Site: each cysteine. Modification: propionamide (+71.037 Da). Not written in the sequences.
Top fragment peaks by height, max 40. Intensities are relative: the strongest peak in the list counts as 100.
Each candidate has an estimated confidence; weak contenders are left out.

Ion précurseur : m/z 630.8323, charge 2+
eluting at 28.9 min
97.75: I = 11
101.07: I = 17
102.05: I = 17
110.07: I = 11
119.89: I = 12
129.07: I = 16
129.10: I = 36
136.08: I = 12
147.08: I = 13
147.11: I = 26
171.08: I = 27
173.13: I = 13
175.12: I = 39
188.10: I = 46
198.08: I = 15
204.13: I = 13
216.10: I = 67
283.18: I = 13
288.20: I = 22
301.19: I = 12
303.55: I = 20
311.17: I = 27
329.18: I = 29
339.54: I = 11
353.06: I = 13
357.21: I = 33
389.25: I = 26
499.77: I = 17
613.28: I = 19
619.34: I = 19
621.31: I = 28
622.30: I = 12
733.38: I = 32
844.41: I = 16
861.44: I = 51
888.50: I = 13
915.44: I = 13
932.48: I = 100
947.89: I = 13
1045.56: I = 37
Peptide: NTLAQNTETLR - 99%
Molecular formula: C51H89N17O20; Theoretical neutral mass: 1259.6470 Da; Mass error: +2.4 ppm; Bonds covered: 8 of 10; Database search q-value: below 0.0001; Protein match: Desmoplakin (DSP, E1BKT9); Species: Bos taurus; Residues whose order the peaks leave open: N1-T2, T7-E8
Ion assignments:
Imm-Q 101.07
Imm-E 102.05
y1 175.12
a2 188.10
b2-18 198.08
b2 216.10
y2 288.20
a3 301.19
b3-18 311.17
b3 329.18
y3 389.25
y5 619.34
y6 733.38
y7-17 844.41
y7 861.44
y8 932.48
y9 1045.56

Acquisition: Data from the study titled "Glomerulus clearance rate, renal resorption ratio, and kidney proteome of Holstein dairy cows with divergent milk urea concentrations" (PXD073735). Taxon: Bos taurus. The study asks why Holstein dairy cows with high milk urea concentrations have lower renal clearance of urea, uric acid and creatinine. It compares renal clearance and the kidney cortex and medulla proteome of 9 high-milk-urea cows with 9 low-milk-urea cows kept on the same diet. Digestion of the proteins employed trypsin. The instrument used was Q Exactive HF.